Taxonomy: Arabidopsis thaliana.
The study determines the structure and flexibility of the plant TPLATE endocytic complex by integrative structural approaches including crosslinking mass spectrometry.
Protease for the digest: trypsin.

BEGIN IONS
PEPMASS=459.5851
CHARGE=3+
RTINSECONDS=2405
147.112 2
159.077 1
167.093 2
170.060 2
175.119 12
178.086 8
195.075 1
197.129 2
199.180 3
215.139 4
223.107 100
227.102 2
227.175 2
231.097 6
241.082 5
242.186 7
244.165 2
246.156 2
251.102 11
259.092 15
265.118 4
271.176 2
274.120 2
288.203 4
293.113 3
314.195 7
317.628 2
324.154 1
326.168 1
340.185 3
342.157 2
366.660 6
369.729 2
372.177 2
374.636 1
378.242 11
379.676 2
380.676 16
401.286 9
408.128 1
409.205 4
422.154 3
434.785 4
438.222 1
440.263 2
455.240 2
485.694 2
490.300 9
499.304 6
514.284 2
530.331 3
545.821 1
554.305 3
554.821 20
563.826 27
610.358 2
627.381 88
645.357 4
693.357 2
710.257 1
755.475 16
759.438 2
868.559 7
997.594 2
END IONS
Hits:
1) SYEEIKPEIIR: 0.99
Mods: none; Formula: C62H101N15O20; Calculated monoisotopic mass: 1375.7347 Da; Precursor mass error: -0.9 ppm; Intensity explained: 83%; Backbone bonds with an ion: 10 of 10; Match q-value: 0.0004; Order not fixed by the main ion series: none
Assigned peaks: 175.12 [y1], 199.18 [II-CO internal], 223.11 [a2], 227.10 [PE internal], 227.18 [II internal], 231.10 [EE-CO internal], 241.08 [EE-H2O internal], 242.19 [IK internal], 251.10 [b2], 259.09 [EE internal], 265.12 [YE-CO internal], 271.18 [y2-NH3], 288.20 [y2], 293.11 [YE internal], 314.20 [y5^2], 340.19 [PEI internal], 369.73 [y6-NH3^2], 372.18 [EEI internal], 378.24 [y6^2], 401.29 [y3], 422.15 [YEE internal], 434.79 [y7^2], 490.30 [y8-H2O^2], 499.30 [y8^2], 530.33 [y4], 554.82 [y9-H2O^2], 563.83 [y9^2], 610.36 [y5-NH3], 627.38 [y5], 645.36 [y10^2], 755.48 [y6], 868.56 [y7], 997.59 [y8]